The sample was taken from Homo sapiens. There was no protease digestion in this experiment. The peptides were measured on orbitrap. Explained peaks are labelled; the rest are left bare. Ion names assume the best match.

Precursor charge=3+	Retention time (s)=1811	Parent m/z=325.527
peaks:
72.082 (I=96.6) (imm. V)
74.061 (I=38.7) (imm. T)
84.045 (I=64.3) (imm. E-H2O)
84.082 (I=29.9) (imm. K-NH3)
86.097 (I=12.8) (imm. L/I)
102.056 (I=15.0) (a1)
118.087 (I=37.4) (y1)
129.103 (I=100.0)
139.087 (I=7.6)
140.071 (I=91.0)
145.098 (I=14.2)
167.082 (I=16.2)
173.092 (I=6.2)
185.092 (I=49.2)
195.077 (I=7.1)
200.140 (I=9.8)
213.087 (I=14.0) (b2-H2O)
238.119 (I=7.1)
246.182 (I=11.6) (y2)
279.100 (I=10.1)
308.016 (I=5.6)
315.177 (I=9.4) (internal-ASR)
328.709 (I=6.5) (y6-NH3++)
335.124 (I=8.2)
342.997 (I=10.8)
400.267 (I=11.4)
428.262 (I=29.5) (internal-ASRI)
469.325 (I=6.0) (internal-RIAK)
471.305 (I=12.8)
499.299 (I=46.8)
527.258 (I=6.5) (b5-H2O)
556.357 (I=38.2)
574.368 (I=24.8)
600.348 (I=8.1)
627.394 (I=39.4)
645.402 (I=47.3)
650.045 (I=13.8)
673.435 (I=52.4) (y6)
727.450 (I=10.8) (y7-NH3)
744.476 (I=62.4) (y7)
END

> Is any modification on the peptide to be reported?
The answer is no.

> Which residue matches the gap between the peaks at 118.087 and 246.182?
The observed gap, 128.095, agrees with the residue mass of lysine (K), 128.095.

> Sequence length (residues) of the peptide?
Its length is 9 residues.

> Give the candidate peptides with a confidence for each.
ETASRIAKV 0.98

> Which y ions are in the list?
y1, y2, y6 and y7.

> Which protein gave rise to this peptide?
Protein furry homolog-like (FRYL, O94915), residues 2124 to 2132.

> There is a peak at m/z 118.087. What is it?
The peak at m/z 118.087 belongs to y1, i.e. the last residue (V), charge 1+.